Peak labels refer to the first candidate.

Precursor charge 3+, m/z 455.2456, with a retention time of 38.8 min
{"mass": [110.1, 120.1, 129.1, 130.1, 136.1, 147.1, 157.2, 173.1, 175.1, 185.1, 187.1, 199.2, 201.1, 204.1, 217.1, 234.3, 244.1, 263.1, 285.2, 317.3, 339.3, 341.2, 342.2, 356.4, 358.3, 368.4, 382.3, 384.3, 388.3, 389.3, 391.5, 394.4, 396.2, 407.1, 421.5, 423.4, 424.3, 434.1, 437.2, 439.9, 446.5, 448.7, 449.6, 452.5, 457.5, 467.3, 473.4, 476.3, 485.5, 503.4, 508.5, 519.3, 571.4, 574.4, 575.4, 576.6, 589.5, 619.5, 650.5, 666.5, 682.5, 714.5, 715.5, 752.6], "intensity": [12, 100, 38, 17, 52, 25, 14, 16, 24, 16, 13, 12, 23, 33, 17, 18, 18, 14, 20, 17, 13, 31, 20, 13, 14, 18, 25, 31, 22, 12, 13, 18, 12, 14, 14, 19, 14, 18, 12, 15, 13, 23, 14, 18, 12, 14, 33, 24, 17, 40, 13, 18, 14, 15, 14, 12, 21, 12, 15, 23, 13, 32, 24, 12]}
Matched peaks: 120.1 -> imm F, 129.1 -> y1-H2O, 147.1 -> y1, 187.1 -> y2-NH3, 204.1 -> y2, 285.2 -> b3, 317.3 -> y3, 384.3 -> b4, 388.3 -> y4, 503.4 -> y5, 650.5 -> y6, 714.5 -> b8
Best candidate: KGVVTGGDFDALGK
Confidence in the match: confident, 99%
Other possibilities: none close
Intensity explained: 30%
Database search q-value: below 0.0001
Species: Toxoplasma gondii
Observed mass: 1362.715 Da

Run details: Species sampled: Toxoplasma gondii. Isolated conoid preparation run on 12% Bis-Tris SDS-PAGE, lanes cut into three sections and pooled, in-gel trypsin digestion; 2 h gradient on C18 CSH nanocolumn, Orbitrap Eclipse OT-IT-HCD. The protein sample was treated with trypsin for digestion. What were the spectra measured on? Orbitrap Eclipse. The fragment scans are low resolution (about ±0.5 m/z).